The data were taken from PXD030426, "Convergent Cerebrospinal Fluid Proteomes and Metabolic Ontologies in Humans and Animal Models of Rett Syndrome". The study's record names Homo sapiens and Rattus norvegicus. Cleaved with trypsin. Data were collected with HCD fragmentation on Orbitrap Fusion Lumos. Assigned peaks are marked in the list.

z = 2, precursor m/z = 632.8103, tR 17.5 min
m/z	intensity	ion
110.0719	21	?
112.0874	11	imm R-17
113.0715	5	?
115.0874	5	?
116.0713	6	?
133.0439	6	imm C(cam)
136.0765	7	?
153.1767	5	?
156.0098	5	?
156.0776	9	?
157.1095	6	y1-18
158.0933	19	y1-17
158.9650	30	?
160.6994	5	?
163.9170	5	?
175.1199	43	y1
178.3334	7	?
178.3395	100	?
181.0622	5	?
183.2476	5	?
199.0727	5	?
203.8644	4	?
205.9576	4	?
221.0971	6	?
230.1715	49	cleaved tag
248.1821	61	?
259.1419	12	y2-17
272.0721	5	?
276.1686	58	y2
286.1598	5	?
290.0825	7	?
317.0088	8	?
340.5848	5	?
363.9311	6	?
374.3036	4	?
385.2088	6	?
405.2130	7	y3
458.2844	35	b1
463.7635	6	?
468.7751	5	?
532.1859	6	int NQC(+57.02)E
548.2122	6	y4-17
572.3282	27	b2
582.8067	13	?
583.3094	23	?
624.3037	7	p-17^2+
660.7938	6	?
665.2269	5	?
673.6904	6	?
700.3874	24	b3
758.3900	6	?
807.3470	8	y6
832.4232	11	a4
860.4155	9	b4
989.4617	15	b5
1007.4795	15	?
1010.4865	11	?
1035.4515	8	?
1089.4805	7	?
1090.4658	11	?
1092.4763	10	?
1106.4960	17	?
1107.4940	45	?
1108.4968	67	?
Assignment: (+229.16)-K(+100.02)NQC(+57.02)ETR (0.90)
Modified residues: a TMT 6/10/11-plex tag on the N-terminus, succinylation on K1 and carbamidomethylation on C4 | Elemental formula: C47[13C]4H86N15[15N]O19S | Theoretical neutral mass: 1263.6080 Da | Precursor mass error: -1.6 ppm | Matched intensity: 37% | Cleavages seen: 6 of 6 | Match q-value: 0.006 | From protein: Prostaglandin-H2 D-isomerase (PTGDS, P41222) | Position in protein: 86-92 | Protein's organism: Homo sapiens